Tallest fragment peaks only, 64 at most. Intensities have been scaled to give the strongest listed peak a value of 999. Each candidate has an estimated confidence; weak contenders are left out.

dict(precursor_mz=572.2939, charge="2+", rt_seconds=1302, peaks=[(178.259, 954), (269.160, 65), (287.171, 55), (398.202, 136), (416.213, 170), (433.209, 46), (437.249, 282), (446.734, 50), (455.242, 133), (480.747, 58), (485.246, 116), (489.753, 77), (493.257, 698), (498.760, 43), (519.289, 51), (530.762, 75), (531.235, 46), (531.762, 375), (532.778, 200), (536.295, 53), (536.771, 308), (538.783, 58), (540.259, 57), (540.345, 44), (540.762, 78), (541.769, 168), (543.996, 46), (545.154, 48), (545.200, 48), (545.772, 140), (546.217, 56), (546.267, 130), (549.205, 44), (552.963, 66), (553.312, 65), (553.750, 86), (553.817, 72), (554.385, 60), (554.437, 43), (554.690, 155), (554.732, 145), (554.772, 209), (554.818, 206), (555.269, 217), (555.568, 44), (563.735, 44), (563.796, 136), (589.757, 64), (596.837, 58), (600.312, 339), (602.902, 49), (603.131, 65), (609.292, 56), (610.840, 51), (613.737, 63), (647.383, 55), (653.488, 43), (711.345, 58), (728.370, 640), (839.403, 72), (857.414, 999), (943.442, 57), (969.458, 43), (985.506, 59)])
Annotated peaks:
b3-18 269.160
b3 287.171
b4-18 398.202
b4 416.213
y3 437.249
y7^2+ 493.257
y8^2+ 536.771
y4 600.312
y5-17 711.345
y5 728.370
y6-18 839.403
y6 857.414
b8 969.458
y7 985.506
Rank 1: ASKEQYYVR - 0.99
Modified residues: none; Chemical formula: C51H78N14O16; Monoisotopic mass: 1142.5720 Da; Matched intensity: 43%; Cleavages seen: 7 of 8; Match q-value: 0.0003; Protein: Protein bicaudal D homolog 2 (BICD2, Q8TD16); Residues: 108-116; Organism: Homo sapiens; Observed mass: 1142.573 Da; Residues the ladder does not order: Y7-V8

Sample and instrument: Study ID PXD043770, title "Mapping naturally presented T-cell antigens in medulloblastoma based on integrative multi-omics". The biological source of the sample is Homo sapiens. Note that the peptides were measured with no protease digestion. Which instrument and fragmentation? Orbitrap Fusion Lumos and CID.